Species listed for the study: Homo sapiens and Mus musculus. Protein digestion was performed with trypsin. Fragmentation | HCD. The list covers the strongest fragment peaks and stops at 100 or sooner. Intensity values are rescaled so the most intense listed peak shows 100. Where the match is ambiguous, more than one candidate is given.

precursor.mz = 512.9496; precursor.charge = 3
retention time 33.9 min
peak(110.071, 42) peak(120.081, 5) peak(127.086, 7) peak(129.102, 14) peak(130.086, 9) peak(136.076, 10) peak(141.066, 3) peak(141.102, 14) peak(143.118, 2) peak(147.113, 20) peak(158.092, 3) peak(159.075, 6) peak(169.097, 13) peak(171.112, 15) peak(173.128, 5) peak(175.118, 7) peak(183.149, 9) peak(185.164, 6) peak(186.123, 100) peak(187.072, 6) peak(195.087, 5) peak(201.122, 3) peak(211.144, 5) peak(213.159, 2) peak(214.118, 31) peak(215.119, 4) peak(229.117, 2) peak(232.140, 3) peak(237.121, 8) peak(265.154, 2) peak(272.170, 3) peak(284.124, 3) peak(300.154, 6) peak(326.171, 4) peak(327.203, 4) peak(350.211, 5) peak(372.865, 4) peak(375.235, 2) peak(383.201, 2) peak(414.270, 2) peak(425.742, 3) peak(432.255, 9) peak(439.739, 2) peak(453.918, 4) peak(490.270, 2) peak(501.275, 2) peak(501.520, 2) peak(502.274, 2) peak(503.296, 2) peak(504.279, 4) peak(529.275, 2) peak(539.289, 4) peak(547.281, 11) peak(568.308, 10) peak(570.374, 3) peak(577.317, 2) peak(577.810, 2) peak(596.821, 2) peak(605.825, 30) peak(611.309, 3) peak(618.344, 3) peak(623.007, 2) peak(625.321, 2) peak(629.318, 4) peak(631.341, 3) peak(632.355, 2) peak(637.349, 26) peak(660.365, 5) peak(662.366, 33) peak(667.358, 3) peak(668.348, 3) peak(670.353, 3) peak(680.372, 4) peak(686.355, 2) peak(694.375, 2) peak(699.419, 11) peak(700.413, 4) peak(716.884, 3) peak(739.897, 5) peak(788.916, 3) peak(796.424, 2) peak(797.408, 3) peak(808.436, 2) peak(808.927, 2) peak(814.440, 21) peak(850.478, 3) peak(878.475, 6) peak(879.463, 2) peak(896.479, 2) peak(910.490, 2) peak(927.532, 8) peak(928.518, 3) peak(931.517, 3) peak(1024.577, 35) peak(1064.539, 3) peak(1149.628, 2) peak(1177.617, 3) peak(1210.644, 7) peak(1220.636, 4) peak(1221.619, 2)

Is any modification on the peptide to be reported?
Negative.

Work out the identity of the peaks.
ion	m/z
y_1-H2O	129.102
y_1-NH3	130.086
IG-CO internal	143.118
y_1	147.113
GE-CO internal	159.075
IG internal	171.112
PI-CO internal	183.149
VI-CO internal	185.164
a_2	186.123
GE internal	187.072
ID-CO internal	201.122
PI internal	211.144
VI internal	213.159
b_2	214.118
ID internal	229.117
GEP internal	284.124
IGE internal	300.154
PID internal	326.171
b_3	327.203
y_6++	350.211
y_4	414.270
y_9-NH3++	504.279
y_10-H2O++	568.308
y_5	570.374
y_10++	577.317
y_11-H2O++	596.821
y_11++	605.825
y_12++	662.366
y_6	699.419
y_7-H2O	796.424
y_7-NH3	797.408
y_7	814.440
y_8-NH3	910.490
y_8	927.532
y_9	1024.577
y_11	1210.644

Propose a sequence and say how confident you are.
#1 NVIGEPIDERGPIK, 0.99

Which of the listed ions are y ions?
y1, y4, y5, y6, y7, y8, y9, y10, y11 and y12.

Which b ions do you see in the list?
b2 and b3.